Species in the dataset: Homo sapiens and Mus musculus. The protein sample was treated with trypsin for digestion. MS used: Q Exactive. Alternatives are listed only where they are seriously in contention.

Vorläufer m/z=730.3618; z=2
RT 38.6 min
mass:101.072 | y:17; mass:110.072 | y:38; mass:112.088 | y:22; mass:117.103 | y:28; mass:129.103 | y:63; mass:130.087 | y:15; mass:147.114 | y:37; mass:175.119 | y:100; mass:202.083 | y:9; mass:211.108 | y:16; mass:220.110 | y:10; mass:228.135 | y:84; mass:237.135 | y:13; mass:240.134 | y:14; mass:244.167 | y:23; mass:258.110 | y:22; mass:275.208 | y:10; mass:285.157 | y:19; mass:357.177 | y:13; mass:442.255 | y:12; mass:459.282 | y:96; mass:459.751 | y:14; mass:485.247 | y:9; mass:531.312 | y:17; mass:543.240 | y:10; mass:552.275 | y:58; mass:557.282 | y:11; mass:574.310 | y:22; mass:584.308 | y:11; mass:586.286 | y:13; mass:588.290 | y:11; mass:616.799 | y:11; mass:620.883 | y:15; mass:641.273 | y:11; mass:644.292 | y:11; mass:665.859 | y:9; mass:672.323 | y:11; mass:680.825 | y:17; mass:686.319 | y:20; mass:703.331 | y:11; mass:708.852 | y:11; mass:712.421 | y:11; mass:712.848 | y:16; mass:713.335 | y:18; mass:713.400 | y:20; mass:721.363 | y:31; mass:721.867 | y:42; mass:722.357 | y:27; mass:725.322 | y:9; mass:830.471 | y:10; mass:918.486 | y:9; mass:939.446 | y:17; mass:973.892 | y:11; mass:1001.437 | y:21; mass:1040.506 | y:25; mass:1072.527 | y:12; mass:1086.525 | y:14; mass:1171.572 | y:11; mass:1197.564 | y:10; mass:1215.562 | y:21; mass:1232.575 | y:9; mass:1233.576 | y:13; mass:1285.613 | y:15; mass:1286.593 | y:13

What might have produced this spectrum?
VQEGETIEDGARR - 0.99

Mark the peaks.
101.072: Q immonium
112.088: R-NH3 immonium
175.119: y1+
211.108: b2-NH3+
228.135: b2+
258.110: QE internal
357.177: b3+
442.255: y4-NH3+
459.282: y4+
543.240: b5+
552.275: y10++
557.282: y5-NH3+
574.310: y5+
616.799: y11++
644.292: b6+
672.323: y12-NH3++
680.825: y12++
686.319: y6-NH3+
721.363: precursor-H2O++
721.867: precursor-H2O++ isotope
1001.437: b9+
1086.525: y10-NH3+
1215.562: y11-NH3+
1232.575: y11+
1233.576: y11+ isotope
1285.613: b12+